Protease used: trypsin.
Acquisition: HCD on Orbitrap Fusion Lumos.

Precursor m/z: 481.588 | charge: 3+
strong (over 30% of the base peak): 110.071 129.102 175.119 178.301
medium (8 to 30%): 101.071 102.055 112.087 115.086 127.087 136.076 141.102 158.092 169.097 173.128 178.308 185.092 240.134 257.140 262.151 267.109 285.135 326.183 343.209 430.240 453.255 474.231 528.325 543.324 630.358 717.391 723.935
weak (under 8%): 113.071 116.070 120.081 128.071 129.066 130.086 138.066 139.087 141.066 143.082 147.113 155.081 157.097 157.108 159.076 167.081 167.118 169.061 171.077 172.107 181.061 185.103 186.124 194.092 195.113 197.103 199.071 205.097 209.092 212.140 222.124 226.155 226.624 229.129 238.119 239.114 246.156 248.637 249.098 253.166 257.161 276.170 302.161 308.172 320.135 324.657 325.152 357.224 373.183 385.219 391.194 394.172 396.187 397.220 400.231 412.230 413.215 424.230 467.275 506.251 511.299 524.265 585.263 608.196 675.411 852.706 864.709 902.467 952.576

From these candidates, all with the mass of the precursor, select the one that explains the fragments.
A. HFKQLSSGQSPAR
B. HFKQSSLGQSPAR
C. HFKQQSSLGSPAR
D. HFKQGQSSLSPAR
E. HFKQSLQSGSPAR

Result: D, HFKQGQSSLSPAR. b and y ions matched in the spectrum: 7 for A, 7 for B, 7 for C, 10 for D and 7 for E.

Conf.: 0.99
Ions assigned:
* 101.071 = immonium Q
* 110.071 = immonium H
* 112.087 = immonium R-NH3
* 120.081 = immonium F
* 157.108 = y1-H2O
* 158.092 = y1-NH3
* 172.107 = y3(2+)
* 175.119 = y1
* 229.129 = y2-NH3
* 246.156 = y2
* 257.140 = a2
* 285.135 = b2
* 326.183 = y3-NH3
* 343.209 = y3
* 412.230 = y4-H2O
* 413.215 = y4-NH3
* 430.240 = y4
* 524.265 = b4-NH3
* 543.324 = y5
* 630.358 = y6
* 717.391 = y7
* 902.467 = y9